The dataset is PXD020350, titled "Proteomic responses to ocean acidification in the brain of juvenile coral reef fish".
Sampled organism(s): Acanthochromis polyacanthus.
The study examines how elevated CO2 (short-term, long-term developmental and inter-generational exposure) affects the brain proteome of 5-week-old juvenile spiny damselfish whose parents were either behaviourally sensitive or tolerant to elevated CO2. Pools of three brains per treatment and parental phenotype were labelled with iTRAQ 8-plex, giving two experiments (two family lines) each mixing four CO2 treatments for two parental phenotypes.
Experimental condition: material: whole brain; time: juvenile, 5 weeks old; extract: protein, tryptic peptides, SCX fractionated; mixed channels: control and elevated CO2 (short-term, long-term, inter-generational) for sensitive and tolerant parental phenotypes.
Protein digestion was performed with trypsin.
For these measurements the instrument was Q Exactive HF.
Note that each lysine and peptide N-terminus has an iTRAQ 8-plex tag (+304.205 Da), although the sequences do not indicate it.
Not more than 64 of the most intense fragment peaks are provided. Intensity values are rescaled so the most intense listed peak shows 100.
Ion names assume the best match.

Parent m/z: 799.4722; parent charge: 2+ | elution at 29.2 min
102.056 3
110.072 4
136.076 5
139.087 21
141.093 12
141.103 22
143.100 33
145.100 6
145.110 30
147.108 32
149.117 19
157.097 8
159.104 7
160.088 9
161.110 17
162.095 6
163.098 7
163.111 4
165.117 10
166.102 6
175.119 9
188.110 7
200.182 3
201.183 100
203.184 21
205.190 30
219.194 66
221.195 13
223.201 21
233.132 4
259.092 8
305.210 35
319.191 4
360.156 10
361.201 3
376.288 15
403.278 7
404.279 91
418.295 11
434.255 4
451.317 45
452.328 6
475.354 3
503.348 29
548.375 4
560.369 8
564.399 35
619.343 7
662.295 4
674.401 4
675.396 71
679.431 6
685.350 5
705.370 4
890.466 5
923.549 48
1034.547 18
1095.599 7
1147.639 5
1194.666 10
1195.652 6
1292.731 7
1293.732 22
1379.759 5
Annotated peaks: 404.279 is b1; 675.396 is b4; 923.549 is y5; 451.317 is y1; 564.399 is y2; 305.210 is intact tag; 503.348 is b2; 1034.547 is b7; 376.288 is a1; 1194.666 is y8; 360.156 is internal DPF; 560.369 is b3; 1095.599 is y7; 679.431 is y3; 1147.639 is b8; 475.354 is a2
Call: VVGDPFDLK, probability 99%
Molecular formula: C60[13C]14H120N16[15N]2O20
Calculated mass: 1596.9337 Da
Cleavages seen: 7 of 8
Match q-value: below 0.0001
From protein: aldehyde dehydrogenase (NAD(+)) (A0A3Q1GLJ6)
Location: 348-356